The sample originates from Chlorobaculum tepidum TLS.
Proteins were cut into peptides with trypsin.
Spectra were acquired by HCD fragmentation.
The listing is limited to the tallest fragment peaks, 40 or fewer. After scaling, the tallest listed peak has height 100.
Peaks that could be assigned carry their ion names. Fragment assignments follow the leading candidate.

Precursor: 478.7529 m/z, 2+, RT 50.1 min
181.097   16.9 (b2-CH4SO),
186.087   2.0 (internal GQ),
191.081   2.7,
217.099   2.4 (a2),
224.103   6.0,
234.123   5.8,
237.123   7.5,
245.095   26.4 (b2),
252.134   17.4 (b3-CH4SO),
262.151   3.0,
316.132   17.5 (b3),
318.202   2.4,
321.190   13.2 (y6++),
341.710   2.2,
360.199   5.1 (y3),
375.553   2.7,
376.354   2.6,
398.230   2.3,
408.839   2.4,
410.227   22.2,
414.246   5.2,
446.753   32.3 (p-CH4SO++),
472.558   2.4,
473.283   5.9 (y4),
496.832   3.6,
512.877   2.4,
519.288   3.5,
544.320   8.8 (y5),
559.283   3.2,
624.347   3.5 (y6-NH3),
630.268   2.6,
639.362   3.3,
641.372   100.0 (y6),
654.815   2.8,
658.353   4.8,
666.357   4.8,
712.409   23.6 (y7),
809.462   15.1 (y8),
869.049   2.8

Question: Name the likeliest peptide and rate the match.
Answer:
* M[+15.9949]PAPALGQR	firm